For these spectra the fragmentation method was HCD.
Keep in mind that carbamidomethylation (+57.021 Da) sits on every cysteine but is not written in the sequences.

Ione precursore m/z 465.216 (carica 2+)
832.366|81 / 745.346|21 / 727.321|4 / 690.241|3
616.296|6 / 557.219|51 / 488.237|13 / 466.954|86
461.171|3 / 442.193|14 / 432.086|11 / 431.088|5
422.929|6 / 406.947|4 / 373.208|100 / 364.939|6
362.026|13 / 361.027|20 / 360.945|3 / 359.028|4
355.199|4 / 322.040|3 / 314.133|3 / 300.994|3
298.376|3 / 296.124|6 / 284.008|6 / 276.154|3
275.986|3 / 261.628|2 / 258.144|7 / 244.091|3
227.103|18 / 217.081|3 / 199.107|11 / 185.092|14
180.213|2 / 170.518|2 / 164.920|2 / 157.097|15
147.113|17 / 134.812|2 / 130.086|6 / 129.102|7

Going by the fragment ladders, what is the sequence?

The precursor has m/z 465.216 and charge 2+, which gives a neutral mass of 928.417 Da.

The y series goes from the C-terminus, and its starting value is water plus a proton (19.018):
y1 147.113: +128.095 = K
y2 276.154: +129.041 = E
y3 373.208: +97.054 = P
y4 488.237: +115.029 = D
y5 616.296: +128.059 = Q
y6 745.346: +129.050 = E
y7 832.366: +87.020 = S
Last y ion to whole peptide (MH+): 97.06 = P

The b series is read from the N-terminus and starts from a proton (1.007):
b2 185.092: +184.085 = a gap (could be P + S, in either order)
b3 314.133: +129.041 = E
b4 442.193: +128.060 = Q
b5 557.219: +115.026 = D
Whole peptide (MH+, less water) minus the last b ion: 354.20 = an unread stretch

The matching peptide is PSEQDPEK; 928.414 Da is its calculated mass.

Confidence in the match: 99%
Annotated peaks: y1-H2O at 129.102; y1-NH3 at 130.086; y1 at 147.113; a2 at 157.097; b2 at 185.092; internal PE-CO at 199.107; internal SE at 217.081; internal PE at 227.103; internal QD at 244.091; y2-H2O at 258.144; y2 at 276.154; b3-H2O at 296.124; b3 at 314.133; y3-H2O at 355.199; y3 at 373.208; b4 at 442.193; y4 at 488.237; b5 at 557.219; y5 at 616.296; y6-H2O at 727.321; y6 at 745.346; y7 at 832.366